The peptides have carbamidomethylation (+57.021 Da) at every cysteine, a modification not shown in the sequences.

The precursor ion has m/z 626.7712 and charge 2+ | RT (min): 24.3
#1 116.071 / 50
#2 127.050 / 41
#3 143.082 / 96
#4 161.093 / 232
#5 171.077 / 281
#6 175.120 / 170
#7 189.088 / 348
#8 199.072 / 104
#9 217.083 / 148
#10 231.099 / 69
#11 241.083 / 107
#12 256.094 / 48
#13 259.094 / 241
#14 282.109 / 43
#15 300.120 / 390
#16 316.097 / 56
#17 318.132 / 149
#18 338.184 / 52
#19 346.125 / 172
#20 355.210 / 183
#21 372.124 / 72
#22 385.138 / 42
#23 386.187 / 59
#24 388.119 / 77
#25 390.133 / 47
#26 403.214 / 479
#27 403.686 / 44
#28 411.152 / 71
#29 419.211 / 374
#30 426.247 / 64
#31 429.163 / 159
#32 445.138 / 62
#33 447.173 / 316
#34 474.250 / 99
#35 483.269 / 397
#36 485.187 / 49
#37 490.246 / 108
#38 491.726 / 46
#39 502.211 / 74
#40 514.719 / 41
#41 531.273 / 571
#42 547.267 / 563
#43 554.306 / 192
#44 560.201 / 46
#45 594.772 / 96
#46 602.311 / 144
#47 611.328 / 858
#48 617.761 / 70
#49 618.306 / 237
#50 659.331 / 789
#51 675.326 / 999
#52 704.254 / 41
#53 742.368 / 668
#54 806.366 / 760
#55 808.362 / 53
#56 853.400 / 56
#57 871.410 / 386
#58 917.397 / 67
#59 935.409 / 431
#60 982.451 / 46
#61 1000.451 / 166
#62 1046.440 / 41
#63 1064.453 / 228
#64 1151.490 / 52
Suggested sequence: TSEEM(ox)GAGAPMR
Conf.: 0.65
Could also be: TSEEMGAGAPM(ox)R - 0.35
Source protein: Signal peptide peptidase-like 2B (SPPL2B, Q8TCT7); Position in protein: 555-566; Protein's organism: Homo sapiens
Peak identities (first sequence):
  161.093 a2
  171.077 b2-H2O
  175.120 y1
  189.088 b2
  199.072 int SE-H2O
  217.083 int SE
  231.099 int EE-CO
  241.083 int EE-H2O
  259.094 int EE
  300.120 b3-H2O
  318.132 b3
  346.125 int SEE
  386.187 y3-NH3
  403.214 y3
  403.686 y8++
  429.163 b4-H2O
  447.173 b4
  474.250 y4
  531.273 y5
  594.772 p-CH4SO++
  602.311 y6
  617.761 p-H2O++
  659.331 y7
  704.254 b7-H2O
  742.368 y8-CH4SO
  806.366 y8
  871.410 y9-CH4SO
  917.397 y9-H2O
  935.409 y9
  1000.451 y10-CH4SO
  1046.440 y10-H2O
  1064.453 y10
  1151.490 y11

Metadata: Taxonomy: Homo sapiens. Digested with trypsin. Fragmented using HCD.